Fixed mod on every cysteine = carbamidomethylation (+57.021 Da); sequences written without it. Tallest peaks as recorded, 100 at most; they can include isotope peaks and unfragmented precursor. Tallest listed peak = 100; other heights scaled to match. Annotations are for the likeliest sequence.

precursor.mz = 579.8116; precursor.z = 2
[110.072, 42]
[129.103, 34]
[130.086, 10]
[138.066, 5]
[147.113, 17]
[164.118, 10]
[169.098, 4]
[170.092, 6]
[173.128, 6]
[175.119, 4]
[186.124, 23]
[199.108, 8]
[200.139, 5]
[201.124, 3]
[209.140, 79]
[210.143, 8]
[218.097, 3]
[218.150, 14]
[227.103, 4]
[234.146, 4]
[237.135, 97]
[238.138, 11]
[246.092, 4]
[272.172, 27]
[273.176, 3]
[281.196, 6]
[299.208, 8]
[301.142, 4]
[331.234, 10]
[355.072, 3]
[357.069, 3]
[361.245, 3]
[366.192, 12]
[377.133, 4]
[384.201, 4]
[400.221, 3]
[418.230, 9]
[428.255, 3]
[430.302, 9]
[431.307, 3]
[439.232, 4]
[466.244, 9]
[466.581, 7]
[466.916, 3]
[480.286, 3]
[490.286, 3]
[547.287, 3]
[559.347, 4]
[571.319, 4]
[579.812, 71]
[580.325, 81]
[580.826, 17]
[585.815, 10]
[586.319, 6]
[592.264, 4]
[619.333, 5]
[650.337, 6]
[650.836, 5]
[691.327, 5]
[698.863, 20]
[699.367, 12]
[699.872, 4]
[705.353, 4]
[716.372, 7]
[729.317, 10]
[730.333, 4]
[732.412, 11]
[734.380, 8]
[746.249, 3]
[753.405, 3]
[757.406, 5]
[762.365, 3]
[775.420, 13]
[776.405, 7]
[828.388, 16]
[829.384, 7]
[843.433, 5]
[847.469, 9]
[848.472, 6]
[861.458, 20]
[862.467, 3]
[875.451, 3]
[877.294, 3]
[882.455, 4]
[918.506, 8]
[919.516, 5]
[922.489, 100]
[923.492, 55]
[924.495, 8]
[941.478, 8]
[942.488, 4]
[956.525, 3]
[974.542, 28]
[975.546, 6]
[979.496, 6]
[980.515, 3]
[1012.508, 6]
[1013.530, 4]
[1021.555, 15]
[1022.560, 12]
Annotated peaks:
110.072 → imm(H)
129.103 → y1-H2O
130.086 → y1-NH3
147.113 → y1
200.139 → y2-H2O
201.124 → y2-NH3
209.140 → a2
210.143 → a2 13C
218.150 → y2
237.135 → b2
238.138 → b2 13C
331.234 → y3
366.192 → b3-H2O
384.201 → b3
430.302 → y4
431.307 → y4 13C
559.347 → y5
579.812 → precursor++
729.317 → b6
757.406 → y7-H2O
775.420 → y7
828.388 → b7
922.489 → y8
923.492 → y8 13C
924.495 → y8 13C2
941.478 → b8
942.488 → b8 13C
1012.508 → b9
1021.555 → y9
1022.560 → y9 13C
Suggested sequence: HVFSEEVLAK (prob. 0.99)
Mods: none; Matched intensity: 56%; Protein's organism: Homo sapiens; Precursor neutral mass: 1157.609 Da; Order not fixed by the main ion series: S4-E5

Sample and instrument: Biological source: Homo sapiens. Digested with trypsin. Fragmentation used: HCD.